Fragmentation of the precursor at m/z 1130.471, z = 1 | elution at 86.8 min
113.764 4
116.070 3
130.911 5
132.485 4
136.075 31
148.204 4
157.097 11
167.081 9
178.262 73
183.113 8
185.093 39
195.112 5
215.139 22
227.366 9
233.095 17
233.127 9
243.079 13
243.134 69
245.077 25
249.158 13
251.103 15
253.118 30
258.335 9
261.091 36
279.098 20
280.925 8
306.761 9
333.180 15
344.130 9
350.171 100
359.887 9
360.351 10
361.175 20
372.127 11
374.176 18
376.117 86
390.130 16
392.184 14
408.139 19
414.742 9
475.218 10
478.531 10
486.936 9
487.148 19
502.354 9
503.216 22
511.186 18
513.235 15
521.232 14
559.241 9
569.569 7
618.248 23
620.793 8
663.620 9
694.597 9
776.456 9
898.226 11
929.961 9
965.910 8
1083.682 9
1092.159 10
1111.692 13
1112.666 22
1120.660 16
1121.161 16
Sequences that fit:
1) LEMEDYPSF 99%
Chemical formula: C51H71N9O18S; Theoretical neutral mass: 1129.4638 Da; Share of listed intensity explained: 39%; Bond coverage: 6 of 8; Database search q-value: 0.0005; Source protein: Protein AATF (AATF, Q9NY61); Species: Homo sapiens; Order not shown by the fragments: L1-E2, S8-F9
Ion assignments: [(350.171, "y3+"), (376.117, "int(MED)"), (243.134, "b2+"), (136.075, "imm Y"), (253.118, "y2+"), (618.248, "b5+"), (503.216, "b4+"), (215.139, "a2+"), (408.139, "int(EDY)"), (374.176, "b3+"), (390.130, "int(EME)"), (513.235, "y4+")]

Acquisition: The sample is from Homo sapiens. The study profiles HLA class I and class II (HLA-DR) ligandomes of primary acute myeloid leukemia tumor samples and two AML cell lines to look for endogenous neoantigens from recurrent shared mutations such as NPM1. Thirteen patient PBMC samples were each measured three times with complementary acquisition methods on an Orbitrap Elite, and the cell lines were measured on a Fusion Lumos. Recorded for this sample: clinical group: acute myeloid leukemia; extract: HLA-bound peptides (immunoprecipitation). The workflow contained no protease digestion step. Method used for fragmentation: HCD.